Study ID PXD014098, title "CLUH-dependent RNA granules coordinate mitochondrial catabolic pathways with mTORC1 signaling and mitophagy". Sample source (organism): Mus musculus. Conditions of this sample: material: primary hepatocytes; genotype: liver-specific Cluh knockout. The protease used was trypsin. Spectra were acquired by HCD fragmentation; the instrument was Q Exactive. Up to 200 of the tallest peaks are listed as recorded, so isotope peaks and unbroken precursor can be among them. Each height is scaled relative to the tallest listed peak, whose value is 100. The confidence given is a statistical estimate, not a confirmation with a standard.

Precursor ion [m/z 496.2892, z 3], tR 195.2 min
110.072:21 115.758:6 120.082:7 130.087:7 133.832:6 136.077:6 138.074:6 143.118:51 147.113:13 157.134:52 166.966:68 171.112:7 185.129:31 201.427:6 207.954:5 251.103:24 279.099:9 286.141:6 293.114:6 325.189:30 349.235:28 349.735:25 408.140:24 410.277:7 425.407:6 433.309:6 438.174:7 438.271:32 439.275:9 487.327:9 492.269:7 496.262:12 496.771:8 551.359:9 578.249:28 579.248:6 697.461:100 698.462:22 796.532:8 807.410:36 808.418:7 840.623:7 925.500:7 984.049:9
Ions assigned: 147.113 = y1 | 487.327 = y4 | 697.461 = y6 | 349.235 = y6++ | 796.532 = y7 | 171.112 = b2 | 286.141 = b3 | 578.249 = b5 | 130.087 = y1-NH3 | 143.118 = a2 | 325.189 = internal-PIN | 408.140 = internal-DYE | 438.271 = internal-PINL | 551.359 = internal-PINLI | 136.077 = immonium Y | 349.735 = y6++ iso1 | 439.275 = internal-PINL iso1 | 579.248 = b5 iso1 | 698.462 = y6 iso1
Sequences that fit:
  GIDYEIVPINLIK 0.99
PTMs: none
Monoisotopic mass: 1485.8443 Da
Explained intensity: 54%
Cleavages seen: 7 of 12
From protein: Maleylacetoacetate isomerase (Gstz1, Q9WVL0)
Measured neutral mass: 1485.846 Da
Order taken from the database: G1-I2, Y4-E5, P8-I9, N10-I12